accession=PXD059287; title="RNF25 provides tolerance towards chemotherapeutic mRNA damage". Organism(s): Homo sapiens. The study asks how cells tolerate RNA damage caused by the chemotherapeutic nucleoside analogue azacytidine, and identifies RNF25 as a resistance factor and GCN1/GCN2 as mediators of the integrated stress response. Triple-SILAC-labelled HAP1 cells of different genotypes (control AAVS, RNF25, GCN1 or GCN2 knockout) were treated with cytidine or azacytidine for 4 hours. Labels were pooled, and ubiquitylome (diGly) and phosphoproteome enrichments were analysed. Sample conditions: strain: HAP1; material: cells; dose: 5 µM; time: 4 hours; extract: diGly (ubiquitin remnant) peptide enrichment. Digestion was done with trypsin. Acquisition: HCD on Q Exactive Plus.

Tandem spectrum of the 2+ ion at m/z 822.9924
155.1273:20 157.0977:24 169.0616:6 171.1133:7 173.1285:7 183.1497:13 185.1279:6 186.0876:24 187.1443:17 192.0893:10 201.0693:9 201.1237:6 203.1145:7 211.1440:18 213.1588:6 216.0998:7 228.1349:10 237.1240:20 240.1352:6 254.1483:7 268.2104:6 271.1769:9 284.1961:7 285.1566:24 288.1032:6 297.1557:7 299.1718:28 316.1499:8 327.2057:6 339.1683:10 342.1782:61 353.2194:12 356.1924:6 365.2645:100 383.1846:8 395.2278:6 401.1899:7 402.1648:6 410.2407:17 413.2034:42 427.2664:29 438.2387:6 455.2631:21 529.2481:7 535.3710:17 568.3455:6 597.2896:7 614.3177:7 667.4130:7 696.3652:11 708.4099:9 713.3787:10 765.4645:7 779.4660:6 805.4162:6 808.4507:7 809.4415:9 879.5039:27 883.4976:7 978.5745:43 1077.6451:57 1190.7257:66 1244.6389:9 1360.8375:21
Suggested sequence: GVQGIIVVNTEGIPIK[+8.0142]
Estimated probability: 0.99
Competing matches: none found
Mass error: +0.1 ppm
Intensity explained: 66%
Cleavages seen: 12 of 15
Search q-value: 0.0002
Species: Homo sapiens
Measured neutral mass: 1643.970 Da
Order not shown by the fragments: G1-V2, T10-E11, G12-I13
Fragment assignments: [(155.13, "y1"), (268.21, "y2"), (365.26, "y3"), (535.37, "y5"), (765.46, "y7"), (879.50, "y8"), (978.57, "y9"), (1077.65, "y10"), (1190.73, "y11"), (1360.84, "y13"), (157.10, "b2"), (285.16, "b3"), (342.18, "b4"), (455.26, "b5"), (568.35, "b6"), (667.41, "b7"), (438.24, "b5-17"), (427.27, "a5"), (171.11, "int(GI)"), (183.15, "int(IP-28)"), (186.09, "int(QG)"), (211.14, "int(IP)"), (213.16, "int(IV)"), (216.10, "int(NT)"), (228.13, "int(VQ)"), (284.20, "int(GII)"), (299.17, "int(QGI)"), (402.16, "int(NTEG)")]